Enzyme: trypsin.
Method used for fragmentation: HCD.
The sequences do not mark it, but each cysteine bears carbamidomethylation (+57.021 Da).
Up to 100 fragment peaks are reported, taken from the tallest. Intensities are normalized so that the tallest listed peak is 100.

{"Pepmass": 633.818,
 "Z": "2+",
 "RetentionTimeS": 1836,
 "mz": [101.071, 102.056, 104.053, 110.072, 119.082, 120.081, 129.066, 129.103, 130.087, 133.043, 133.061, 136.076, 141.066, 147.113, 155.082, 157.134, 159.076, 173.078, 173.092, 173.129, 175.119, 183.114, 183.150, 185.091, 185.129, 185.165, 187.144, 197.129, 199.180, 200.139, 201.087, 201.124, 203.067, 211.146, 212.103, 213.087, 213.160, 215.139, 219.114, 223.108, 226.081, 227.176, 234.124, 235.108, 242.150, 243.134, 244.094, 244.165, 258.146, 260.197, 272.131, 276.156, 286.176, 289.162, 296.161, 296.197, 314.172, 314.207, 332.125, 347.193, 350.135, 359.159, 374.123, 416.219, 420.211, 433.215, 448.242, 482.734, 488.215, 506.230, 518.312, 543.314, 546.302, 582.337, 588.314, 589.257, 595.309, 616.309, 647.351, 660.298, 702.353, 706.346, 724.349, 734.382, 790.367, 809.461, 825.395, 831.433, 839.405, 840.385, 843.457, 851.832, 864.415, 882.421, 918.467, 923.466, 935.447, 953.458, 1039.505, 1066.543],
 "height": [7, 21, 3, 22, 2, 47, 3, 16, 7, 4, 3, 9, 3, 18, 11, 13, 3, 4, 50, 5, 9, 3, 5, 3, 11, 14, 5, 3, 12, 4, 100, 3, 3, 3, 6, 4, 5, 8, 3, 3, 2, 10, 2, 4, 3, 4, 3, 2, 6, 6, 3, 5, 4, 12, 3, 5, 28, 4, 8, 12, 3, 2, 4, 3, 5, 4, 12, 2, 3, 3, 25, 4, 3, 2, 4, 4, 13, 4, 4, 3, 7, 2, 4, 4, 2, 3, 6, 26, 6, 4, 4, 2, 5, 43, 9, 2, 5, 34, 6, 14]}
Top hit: AELAGTEFTAEK
ID confidence: confident
Elemental formula: C55H87N13O21
Calculated mass: 1265.6139 Da
Order not shown by the fragments: A1-E2
Peaks accounted for:
internal AG-CO	101.071
imm E	102.056
imm F	120.081
internal AG	129.066
y1-H2O	129.103
y1-NH3	130.087
internal GT-H2O	141.066
y1	147.113
internal LA-CO	157.134
internal GT	159.076
a2	173.092
internal LA	185.129
b2	201.087
internal EL-CO	215.139
internal LAG	242.150
internal EL	243.134
y2-H2O	258.146
y2	276.156
a3	286.176
b3-H2O	296.161
b3	314.172
y3	347.193
internal AGTE	359.159
y4	448.242
y5	595.309
y6-H2O	706.346
y6	724.349
y7	825.395
y8-H2O	864.415
y8	882.421
y9-H2O	935.447
y9	953.458
y10	1066.543